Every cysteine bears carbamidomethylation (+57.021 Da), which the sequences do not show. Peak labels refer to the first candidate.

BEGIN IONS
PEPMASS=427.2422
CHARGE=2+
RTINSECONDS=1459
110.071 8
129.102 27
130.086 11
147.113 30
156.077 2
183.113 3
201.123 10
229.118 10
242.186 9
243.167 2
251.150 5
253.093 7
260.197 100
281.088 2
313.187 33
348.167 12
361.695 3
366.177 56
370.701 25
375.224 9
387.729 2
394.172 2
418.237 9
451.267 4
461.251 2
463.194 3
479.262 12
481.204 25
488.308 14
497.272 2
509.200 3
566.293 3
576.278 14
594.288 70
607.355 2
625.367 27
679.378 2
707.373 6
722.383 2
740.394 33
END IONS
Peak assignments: imm. H = 110.071, y1-H2O = 129.102, y1-NH3 = 130.086, y1 = 147.113, a2 = 201.123, b2 = 229.118, y2-H2O = 242.186, y2-NH3 = 243.167, int HL = 251.150, int DH = 253.093, y2 = 260.197, y5^2 = 313.187, b3-H2O = 348.167, y6-H2O^2 = 361.695, b3 = 366.177, y6^2 = 370.701, y3 = 375.224, precursor-H2O^2 = 418.237, a4 = 451.267, b4-H2O = 461.251, b4 = 479.262, int DHLD = 481.204, y4 = 488.308, a5 = 566.293, b5-H2O = 576.278, b5 = 594.288, y5-H2O = 607.355, y5 = 625.367, a6 = 679.378, b6 = 707.373, y6-H2O = 722.383, y6 = 740.394
Suggested sequence: IDHLDLK [99%]
Elemental formula: C38H64N10O12 | Calculated monoisotopic mass: 852.4705 Da | Mass error: -0.8 ppm | Backbone bonds with an ion: 6 of 6 | Observed mass: 852.470 Da

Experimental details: The sample: run type: standard. The technique used to fragment the peptides was HCD. The sample consists of synthetic peptides.